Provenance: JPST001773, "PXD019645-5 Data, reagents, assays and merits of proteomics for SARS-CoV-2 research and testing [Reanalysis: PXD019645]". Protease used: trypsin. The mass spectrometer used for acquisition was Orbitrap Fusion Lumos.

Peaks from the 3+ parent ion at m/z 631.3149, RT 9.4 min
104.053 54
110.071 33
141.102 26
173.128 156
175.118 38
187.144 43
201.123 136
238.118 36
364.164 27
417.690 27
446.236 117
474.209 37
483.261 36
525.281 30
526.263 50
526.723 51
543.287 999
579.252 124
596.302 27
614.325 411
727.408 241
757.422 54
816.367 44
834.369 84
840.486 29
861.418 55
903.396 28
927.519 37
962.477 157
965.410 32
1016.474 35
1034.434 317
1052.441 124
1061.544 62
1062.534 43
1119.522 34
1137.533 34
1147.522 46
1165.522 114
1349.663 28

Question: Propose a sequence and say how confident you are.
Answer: SPEHQPSAMSLLAPPSSR
How sure: 99%

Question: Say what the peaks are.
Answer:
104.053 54 immonium M
110.071 33 immonium H
141.102 26 ?
173.128 156 internal-SL-28
175.118 38 y1
187.144 43 ?
201.123 136 internal-SL
238.118 36 ?
364.164 27 ?
417.690 27 b8^2
446.236 117 y4
474.209 37 b9-18^2
483.261 36 ?
525.281 30 y5-18
526.263 50 y5-17
526.723 51 b10^2
543.287 999 y5
579.252 124 b5
596.302 27 ?
614.325 411 y6
727.408 241 y7
757.422 54 ?
816.367 44 b8-18
834.369 84 b8
840.486 29 y8
861.418 55 ?
903.396 28 ?
927.519 37 y9
962.477 157 ?
965.410 32 b9
1016.474 35 ?
1034.434 317 b10-18
1052.441 124 b10
1061.544 62 ?
1062.534 43 ?
1119.522 34 ?
1137.533 34 a11
1147.522 46 b11-18
1165.522 114 b11
1349.663 28 b13

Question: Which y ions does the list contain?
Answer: y1, y4, y5, y6, y7, y8 and y9.

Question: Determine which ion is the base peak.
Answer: m/z 543.287, ion y5, the last 5 residues (PPSSR), charge 1+.

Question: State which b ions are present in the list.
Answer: b5, b8, b9, b10, b11 and b13.

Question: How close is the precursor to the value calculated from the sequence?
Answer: The calculated value is m/z 631.3159, and the resulting error is -1.5 ppm.